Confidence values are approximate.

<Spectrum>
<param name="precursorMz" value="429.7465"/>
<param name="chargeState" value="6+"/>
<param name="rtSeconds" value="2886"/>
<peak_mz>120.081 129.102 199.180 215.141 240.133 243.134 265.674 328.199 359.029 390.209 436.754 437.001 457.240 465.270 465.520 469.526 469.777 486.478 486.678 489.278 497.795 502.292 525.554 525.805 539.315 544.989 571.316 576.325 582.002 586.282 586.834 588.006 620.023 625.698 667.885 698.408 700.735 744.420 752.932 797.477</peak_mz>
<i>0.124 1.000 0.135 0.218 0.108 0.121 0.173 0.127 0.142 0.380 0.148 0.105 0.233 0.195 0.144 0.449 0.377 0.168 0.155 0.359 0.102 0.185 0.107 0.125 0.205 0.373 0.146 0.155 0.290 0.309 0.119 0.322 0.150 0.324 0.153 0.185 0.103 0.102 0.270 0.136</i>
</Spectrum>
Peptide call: GAKAEEILEKGLKVREYELRKN - 0.90
Modified residues: none
Chemical formula: C113H193N33O35
Theoretical neutral mass: 2572.4337 Da
Precursor mass error: +0.6 ppm
Backbone bonds with an ion: 9 of 21
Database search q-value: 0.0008
Protein match: Large ribosomal subunit protein uL5 (RPL11, P62913)
Location: 76-97
Protein's organism: Homo sapiens
Measured neutral mass: 2572.435 Da
Order taken from the database: G1-A4, G11-L12, K13-E18, L19-N22
Assigned peaks:
  120.081 b3-H2O²⁺
  240.133 b3-NH3
  265.674 y4²⁺
  328.199 b4
  457.240 b5
  502.292 y12³⁺
  544.989 y13³⁺
  586.282 b6
  588.006 y14³⁺
  625.698 y15³⁺
  667.885 y10²⁺
  744.420 y12-NH3²⁺
  752.932 y12²⁺

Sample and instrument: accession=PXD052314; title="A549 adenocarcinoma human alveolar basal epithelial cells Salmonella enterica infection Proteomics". The study covers Escherichia coli and Homo sapiens. No enzymatic digestion preceded the measurement of these peptides. These are HCD spectra acquired on Orbitrap Exploris 480.